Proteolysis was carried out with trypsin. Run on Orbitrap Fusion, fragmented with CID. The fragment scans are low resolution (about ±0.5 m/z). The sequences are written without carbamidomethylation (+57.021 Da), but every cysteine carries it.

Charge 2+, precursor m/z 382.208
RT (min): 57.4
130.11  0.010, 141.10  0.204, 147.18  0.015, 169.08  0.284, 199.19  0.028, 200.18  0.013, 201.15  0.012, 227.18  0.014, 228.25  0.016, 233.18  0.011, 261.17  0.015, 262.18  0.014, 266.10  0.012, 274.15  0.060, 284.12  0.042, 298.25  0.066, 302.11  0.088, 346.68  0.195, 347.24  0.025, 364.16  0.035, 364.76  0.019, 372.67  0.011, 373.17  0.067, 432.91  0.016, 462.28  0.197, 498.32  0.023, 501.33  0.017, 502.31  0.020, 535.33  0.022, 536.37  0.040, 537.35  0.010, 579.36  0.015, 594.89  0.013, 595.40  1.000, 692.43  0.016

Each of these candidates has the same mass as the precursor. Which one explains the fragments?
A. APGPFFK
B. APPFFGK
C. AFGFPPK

B = APPFFGK. b and y ions matched: 6 for A, 8 for B and 3 for C.

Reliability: 0.98
Assigned peaks:
141.10	a2
147.18	y1
169.08	b2
298.25	y5 2+
346.68	y6 2+
373.17	precursor-H2O 2+
498.32	y4
595.40	y5